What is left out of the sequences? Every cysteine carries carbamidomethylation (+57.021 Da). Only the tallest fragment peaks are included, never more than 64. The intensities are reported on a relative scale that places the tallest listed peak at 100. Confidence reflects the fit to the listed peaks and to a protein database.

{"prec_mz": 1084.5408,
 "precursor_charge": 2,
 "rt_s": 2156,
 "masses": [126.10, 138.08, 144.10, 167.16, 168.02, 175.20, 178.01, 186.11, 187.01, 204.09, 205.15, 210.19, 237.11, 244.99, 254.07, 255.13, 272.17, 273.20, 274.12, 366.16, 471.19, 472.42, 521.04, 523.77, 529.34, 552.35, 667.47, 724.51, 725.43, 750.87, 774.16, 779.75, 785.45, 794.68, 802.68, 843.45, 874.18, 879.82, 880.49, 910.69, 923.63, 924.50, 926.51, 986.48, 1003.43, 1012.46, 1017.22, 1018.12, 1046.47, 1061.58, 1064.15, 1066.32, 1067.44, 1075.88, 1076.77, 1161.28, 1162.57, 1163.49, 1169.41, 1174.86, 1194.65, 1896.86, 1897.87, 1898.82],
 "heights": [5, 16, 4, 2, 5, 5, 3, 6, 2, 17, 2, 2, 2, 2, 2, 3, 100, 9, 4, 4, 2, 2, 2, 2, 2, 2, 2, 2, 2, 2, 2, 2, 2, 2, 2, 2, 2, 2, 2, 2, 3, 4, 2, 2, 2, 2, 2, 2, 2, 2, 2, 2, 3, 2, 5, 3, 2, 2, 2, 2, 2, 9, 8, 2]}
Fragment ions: 175.20: y1 +R, 272.17: y2 +P, 1896.86: b17, 254.07: y2-H2O, 255.13: y2-NH3, 1897.87: b17 isotope
Match: VAMHLVCPSRYEAAVPDPR (90%)
PTMs: only the fixed ones | Elemental formula: C94H150N28O27S2 | Backbone bonds with an ion: 2 of 18 | Protein's organism: Homo sapiens | Residues the ladder does not order: V1-D17

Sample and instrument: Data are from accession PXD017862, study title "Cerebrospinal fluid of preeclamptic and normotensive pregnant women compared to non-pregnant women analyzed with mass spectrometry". Biological source: Homo sapiens. The sample: material: cerebrospinal fluid; clinical group: non-pregnant. The peptides come from proteins digested with trypsin. Instrument used: Orbitrap Fusion Lumos. Fragmentation used: HCD. Fragment tolerance: 0.5 m/z.